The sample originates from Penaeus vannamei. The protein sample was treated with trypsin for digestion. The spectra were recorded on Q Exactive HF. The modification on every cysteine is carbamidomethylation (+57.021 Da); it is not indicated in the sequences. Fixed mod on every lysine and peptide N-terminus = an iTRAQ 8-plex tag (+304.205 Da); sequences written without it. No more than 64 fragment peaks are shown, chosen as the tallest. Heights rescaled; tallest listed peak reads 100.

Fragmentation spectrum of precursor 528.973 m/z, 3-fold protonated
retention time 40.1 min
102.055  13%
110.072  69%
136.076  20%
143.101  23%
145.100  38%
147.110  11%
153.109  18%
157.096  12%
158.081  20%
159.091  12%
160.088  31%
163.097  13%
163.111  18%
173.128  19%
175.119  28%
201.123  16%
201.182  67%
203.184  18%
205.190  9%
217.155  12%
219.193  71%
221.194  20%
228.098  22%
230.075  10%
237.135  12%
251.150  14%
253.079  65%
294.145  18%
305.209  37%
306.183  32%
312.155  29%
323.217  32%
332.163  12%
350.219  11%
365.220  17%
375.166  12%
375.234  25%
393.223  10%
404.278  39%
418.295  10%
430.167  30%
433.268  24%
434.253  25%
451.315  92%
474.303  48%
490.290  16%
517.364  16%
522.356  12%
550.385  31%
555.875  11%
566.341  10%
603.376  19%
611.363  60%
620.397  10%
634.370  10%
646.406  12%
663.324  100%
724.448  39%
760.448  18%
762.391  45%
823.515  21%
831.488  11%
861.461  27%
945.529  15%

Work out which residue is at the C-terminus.
R (arginine).

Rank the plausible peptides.
ENDVVLHVLSR (99%)

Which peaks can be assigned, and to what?
b3+ 663.324
imm. H 110.072
y5+ 611.363
y4+ 474.303
b4+ 762.391
y6+ 724.448
cleaved tag 305.209
y5++ 306.183
y1+ 175.119
b5+ 861.461
y3+ 375.234
b1+ 434.253
y7+ 823.515
imm. E 102.055
internal-VLH 350.219